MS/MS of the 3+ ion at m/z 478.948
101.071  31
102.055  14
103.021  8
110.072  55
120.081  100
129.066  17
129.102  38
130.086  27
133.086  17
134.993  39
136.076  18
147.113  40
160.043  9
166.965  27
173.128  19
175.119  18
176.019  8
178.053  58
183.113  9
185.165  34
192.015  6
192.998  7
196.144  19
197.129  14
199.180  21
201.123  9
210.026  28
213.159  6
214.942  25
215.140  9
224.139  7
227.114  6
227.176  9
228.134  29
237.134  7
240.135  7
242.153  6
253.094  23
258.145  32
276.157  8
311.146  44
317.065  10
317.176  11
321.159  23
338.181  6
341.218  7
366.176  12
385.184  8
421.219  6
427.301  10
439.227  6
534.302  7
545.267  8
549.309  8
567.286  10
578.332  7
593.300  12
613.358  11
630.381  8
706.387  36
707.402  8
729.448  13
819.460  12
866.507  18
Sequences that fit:
* GAVILDHVQIIEK [50%]
* GAVILDHVQLIEK [50%]
The sequence fits with Ile and with Leu.
Observed mass: 1433.822 Da
Assigned peaks (best match):
147.113: y1
276.157: y2
630.381: y5
729.448: y6
866.507: y7
129.066: b2
228.134: b3
341.218: b4
706.387: b7
129.102: y1-H2O
130.086: y1-NH3
258.145: y2-H2O
613.358: y5-NH3
101.071: a2
366.176: int LDH
102.055: immonium E
110.072: immonium H

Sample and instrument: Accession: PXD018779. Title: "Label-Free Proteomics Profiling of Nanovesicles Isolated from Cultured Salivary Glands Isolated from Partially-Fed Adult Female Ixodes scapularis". Biological source: Ixodes scapularis. Recorded for this sample: material: salivary gland extracellular vesicles; time: partially fed adult female, 24 hours ex vivo culture; medium: L15C300 vesicle-free medium; extract: sucrose gradient vesicle fraction. Protein cleavage by trypsin. The instrument was Q Exactive HF.